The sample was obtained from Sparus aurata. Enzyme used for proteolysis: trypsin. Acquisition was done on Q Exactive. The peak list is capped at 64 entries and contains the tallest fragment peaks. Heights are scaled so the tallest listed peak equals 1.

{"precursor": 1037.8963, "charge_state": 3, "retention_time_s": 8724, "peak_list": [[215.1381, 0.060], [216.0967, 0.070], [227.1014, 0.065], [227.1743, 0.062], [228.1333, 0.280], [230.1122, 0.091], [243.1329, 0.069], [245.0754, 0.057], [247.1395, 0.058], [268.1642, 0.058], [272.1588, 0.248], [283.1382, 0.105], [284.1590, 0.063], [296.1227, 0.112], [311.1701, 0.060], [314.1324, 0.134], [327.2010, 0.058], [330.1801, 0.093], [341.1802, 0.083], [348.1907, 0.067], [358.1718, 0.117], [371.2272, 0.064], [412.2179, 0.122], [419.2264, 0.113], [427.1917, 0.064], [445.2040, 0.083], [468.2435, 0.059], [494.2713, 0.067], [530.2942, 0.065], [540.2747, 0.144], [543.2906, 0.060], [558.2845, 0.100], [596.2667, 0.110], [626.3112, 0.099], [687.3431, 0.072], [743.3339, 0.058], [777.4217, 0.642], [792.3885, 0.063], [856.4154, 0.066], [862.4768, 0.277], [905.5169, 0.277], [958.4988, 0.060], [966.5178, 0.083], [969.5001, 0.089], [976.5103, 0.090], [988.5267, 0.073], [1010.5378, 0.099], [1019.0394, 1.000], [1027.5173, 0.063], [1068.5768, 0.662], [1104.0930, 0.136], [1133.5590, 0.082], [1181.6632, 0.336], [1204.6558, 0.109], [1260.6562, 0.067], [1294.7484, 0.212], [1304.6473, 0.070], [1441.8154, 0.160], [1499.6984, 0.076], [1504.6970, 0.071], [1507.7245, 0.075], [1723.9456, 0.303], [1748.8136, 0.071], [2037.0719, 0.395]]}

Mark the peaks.
494.2713 y4+, 777.4217 y7+, 905.5169 y8+, 1068.5768 y9+, 1181.6632 y10+, 1294.7484 y11+, 1441.8154 y12+, 1723.9456 y15+, 862.4768 y15++, 2037.0719 y18+, 1019.0394 y18++, 1104.0930 y20++, 230.1122 b3+, 358.1718 b4+, 445.2040 b5+, 558.2845 b6+, 792.3885 b8+, 976.5103 b10+, 427.1917 b5-H2O+, 540.2747 b6-H2O+, 687.3431 b7-H2O+, 958.4988 b10-H2O+, 530.2942 a6+, 216.0967 internal QS, 227.1014 internal EP, 227.1743 internal LL, 268.1642 internal AVP, 272.1588 internal SLA, 283.1382 internal PNA, 284.1590 internal VPS, 296.1227 internal PSE-H2O, 314.1324 internal PSE, 330.1801 internal SLF-H2O, 341.1802 internal PSVG, 348.1907 internal SLF, 371.2272 internal SLAV, 419.2264 internal FSLA, 543.2906 internal PNAFL, 596.2667 internal PSEPNA

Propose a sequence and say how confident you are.
TGAQSLFSLAVPSEPNAFLLYKPSVGVYR
Certainty: 90%

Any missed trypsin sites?
Missed cleavages: none.

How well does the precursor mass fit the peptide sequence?
The m/z calculates to 1037.8886, so the error is +7.4 ppm.

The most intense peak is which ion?
m/z: 1019.0394 | Ion: y18++ | Description: the last 18 residues (PSEPNAFLLYKPSVGVYR), charge 2+